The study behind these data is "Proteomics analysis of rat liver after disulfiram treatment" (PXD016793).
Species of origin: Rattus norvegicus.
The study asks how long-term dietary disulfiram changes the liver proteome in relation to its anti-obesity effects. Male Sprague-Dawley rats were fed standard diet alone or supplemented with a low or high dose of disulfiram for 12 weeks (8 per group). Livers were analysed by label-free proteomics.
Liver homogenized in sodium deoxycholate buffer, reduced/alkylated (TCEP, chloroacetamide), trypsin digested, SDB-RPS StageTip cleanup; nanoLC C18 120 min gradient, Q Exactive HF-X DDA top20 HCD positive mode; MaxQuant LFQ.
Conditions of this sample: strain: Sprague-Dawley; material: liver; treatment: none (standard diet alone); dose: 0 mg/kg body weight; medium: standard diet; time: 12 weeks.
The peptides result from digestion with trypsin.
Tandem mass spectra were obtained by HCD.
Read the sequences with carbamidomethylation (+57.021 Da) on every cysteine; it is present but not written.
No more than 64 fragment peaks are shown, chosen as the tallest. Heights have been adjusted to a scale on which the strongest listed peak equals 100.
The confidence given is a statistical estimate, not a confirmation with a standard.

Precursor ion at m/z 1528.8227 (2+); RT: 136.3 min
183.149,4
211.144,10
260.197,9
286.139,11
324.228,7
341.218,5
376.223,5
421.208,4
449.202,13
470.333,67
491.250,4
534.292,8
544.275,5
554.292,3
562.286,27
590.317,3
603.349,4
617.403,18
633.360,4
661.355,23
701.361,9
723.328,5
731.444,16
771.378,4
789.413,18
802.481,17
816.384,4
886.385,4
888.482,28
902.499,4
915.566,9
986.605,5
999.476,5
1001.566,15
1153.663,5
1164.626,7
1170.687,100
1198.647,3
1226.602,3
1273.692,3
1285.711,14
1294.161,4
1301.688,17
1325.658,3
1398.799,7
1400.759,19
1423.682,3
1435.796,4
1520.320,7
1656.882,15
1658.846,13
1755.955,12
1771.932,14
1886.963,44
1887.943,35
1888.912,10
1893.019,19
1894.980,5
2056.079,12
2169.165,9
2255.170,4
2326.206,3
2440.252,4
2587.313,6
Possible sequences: {"ADVYLVQVLYHVEELDPSALANFPLLK": 0.99}
Calculated mass: 3055.6270 Da; Precursor error: +1.3 ppm; Intensity explained: 87%; Bonds covered: 21 of 26; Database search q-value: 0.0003; Source protein: Glutathione S-transferase alpha-3 (Gsta3, P04904); Position in protein: 156-182; Order not shown by the fragments: A1-D2, P17-S18, P24-L25, L26-K27
Assignments: 183.149 int(PL-CO) | 211.144 int(PL) | 260.197 y2 | 286.139 b3 | 324.228 int(PLL) | 341.218 int(LVQ) | 376.223 int(VYL) | 421.208 a4 | 449.202 b4 | 470.333 y4 | 491.250 int(DVYL) | 534.292 a5 | 544.275 b5-H2O | 554.292 int(PSALAN) | 562.286 b5 | 617.403 y5 | 633.360 a6 | 661.355 b6 | 731.444 y6 | 789.413 b7 | 802.481 y7 | 888.482 b8 | 915.566 y8 | 986.605 y9 | 1001.566 b9 | 1153.663 y11-NH3 | 1164.626 b10 | 1170.687 y11 | 1198.647 y21++ | 1273.692 a11 | 1285.711 y12 | 1294.161 b23++ | 1301.688 b11 | 1398.799 y13 | 1400.759 b12 | 1435.796 y25++ | 1520.320 parent-NH3++ | 1656.882 y15 | 1658.846 b14 | 1755.955 y16 | 1771.932 b15 | 1886.963 b16 | 1893.019 y17 | 2056.079 y18 | 2169.165 y19 | 2255.170 b20 | 2326.206 b21 | 2440.252 b22 | 2587.313 b23